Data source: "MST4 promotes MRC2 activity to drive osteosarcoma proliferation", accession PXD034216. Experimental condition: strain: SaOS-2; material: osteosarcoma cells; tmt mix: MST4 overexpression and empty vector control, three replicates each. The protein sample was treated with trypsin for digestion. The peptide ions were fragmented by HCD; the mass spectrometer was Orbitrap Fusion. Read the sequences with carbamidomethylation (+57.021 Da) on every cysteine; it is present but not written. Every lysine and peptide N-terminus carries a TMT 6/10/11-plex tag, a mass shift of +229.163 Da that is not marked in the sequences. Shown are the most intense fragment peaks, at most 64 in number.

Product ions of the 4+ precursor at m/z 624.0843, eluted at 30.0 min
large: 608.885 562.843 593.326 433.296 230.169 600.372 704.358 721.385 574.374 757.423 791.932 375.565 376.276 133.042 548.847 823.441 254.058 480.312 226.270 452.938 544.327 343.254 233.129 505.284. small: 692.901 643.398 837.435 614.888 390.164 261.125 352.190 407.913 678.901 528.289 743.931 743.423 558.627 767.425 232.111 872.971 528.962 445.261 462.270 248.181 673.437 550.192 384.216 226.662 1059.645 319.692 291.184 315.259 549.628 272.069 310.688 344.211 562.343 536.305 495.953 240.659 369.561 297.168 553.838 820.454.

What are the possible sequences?
IHTGEKPYECVQCGK [firm]

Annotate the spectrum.
562.843	b6^2+
593.326	y3
433.296	y2
230.169	intact tag
704.358	y4-17
721.385	y4
757.423	b9^2+
375.565	b6^3+
376.276	y1
133.042	imm C(cam)
480.312	b2
544.327	int GEK
343.254	b1
233.129	int PY-28
505.284	b9^3+
692.901	b8^2+
837.435	b10^2+
390.164	int PYE
261.125	int PY
407.913	b7^3+
558.627	b10^3+
767.425	b5
462.270	b8^3+
550.192	int PYEC
384.216	b5^2+
319.692	b4^2+
291.184	b3^2+
315.259	a1
310.688	b4-18^2+
240.659	b2^2+
297.168	y3^2+
553.838	b6-18^2+
820.454	y5

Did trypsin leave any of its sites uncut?
Count: 0.

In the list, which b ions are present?
b1, b2, b3, b4, b5, b6, b7, b8, b9 and b10.

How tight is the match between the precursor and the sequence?
The calculated m/z is 624.0854, so the error is -1.7 ppm.

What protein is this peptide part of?
Zinc finger protein 24 (ZNF24, P17028), residues 328 to 342.